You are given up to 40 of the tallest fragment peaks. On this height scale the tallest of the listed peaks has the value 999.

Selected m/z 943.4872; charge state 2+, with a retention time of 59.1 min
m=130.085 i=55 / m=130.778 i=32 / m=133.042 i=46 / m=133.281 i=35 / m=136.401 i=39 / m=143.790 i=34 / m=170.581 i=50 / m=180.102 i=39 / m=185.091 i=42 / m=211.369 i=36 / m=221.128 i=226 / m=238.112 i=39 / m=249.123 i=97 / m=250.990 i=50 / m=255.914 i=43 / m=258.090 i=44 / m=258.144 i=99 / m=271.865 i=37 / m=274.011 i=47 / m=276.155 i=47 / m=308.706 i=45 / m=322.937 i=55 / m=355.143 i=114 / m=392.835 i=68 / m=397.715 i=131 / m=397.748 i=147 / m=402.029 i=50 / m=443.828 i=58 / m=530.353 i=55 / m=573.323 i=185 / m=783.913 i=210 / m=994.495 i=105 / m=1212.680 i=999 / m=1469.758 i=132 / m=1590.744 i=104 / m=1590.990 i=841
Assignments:
| m/z | ion |
|---|---|
| 276.155 | y2 +EK |
| 573.323 | y5 +PSI |
| 1212.680 | y11 |
| 1469.758 | y13 +PC[+57.0215] |
| 783.913 | y14++ +P |
| 249.123 | b2 +TF |
| 130.085 | y1-NH3 |
| 258.144 | y2-H2O |
| 221.128 | a2 |
| 185.091 | internal PS |
| 258.090 | internal PC[+57.0215] |
| 355.143 | internal PPC[+57.0215] |
| 133.042 | imm(C(cam)) |
Candidate: TFAPPC[+57.0215]PTLINTPSIEK (highly likely, 90%)
Mods: carbamidomethylation on C6; Formula: C85H136N20O26S; Calculated mass: 1884.9655 Da; Precursor error: -3.0 ppm; Bond coverage: 6 of 16; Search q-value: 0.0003; Protein: SBF2 domain-containing protein (A0A3Q0KMZ7); Taxon: Schistosoma mansoni; Precursor neutral mass: 1884.960 Da; Order taken from the database: T1-F2, P5-C6, P7-T12, P13-I15, E16-K17

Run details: The origin of the sample is Schistosoma mansoni. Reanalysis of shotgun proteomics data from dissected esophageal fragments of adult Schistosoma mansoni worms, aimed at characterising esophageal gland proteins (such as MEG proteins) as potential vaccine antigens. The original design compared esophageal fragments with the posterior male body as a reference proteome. Digested with trypsin. Source instrument: Q Exactive HF.